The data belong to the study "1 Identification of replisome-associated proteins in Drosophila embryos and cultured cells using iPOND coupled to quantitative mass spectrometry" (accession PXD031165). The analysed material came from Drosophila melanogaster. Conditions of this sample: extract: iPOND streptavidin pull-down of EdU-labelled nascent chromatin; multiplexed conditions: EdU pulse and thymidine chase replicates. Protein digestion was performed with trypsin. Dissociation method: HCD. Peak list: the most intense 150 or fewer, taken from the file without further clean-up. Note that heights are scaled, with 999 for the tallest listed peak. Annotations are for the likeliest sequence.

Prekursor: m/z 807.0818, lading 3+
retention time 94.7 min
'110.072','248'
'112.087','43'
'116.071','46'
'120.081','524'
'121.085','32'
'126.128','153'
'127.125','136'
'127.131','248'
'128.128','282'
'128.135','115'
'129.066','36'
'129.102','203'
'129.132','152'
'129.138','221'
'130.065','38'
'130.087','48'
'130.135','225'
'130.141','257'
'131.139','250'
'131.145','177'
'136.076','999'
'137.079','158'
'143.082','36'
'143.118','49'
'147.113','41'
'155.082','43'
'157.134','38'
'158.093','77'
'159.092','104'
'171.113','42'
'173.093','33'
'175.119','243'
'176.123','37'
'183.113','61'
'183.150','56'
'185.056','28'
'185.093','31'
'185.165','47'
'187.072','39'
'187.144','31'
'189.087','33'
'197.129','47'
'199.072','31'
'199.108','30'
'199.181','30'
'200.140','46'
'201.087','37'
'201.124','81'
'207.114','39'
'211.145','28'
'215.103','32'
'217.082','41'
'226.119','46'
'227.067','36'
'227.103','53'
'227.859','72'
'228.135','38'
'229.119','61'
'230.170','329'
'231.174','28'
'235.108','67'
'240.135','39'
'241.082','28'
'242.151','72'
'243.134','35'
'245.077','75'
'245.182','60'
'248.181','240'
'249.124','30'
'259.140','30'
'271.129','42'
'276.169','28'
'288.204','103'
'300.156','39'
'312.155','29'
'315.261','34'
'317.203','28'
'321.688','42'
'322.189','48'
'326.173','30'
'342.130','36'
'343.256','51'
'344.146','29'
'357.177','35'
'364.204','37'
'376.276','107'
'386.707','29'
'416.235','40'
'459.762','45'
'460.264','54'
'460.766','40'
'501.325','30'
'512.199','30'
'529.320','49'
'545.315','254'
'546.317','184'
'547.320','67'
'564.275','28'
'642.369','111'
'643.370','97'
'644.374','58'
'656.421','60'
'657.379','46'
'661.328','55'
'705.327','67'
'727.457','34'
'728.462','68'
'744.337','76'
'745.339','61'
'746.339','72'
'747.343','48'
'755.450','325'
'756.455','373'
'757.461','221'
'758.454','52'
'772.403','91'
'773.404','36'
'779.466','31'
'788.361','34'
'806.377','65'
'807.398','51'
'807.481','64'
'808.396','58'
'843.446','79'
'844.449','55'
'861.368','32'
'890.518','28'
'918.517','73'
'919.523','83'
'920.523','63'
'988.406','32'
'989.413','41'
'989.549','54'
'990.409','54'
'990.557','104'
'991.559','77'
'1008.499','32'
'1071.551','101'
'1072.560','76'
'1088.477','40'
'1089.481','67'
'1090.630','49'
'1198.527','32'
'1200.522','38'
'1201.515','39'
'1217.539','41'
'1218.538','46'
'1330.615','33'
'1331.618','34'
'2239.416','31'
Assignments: 175.119 y1; 288.204 y2; 661.328 y6; 416.235 b2; 529.320 b3; 657.379 b4; 772.403 b5; 843.446 b6; 1071.551 b8; 158.093 y1-NH3; 501.325 a3; 112.087 immonium R-NH3; 120.081 immonium F; 230.170 cleaved tag; 126.128 reporter ion; 127.125 reporter ion; 127.131 reporter ion; 128.128 reporter ion; 128.135 reporter ion; 129.132 reporter ion; 129.138 reporter ion; 130.135 reporter ion; 130.141 reporter ion; 131.139 reporter ion; 131.145 reporter ion; 121.085 immonium F M+1; 176.123 y1 M+1; 231.174 cleaved tag M+1; 773.404 b5 M+1; 844.449 b6 M+1; 1072.560 b8 M+1
Peptide: [TMT6plex]-GEIQDALDIEANLFGNSDLR
Reliability: fairly confident
Precursor mass error: +0.2 ppm; Bonds covered: 9 of 19; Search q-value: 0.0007; Protein match: rRNA methyltransferase 3, mitochondrial (CG14100, Q9VW14); Taxon: Drosophila melanogaster; Measured neutral mass: 2418.224 Da; Stretches of unproven order: G1-E2, L7-D8, I9-F14, G15-D18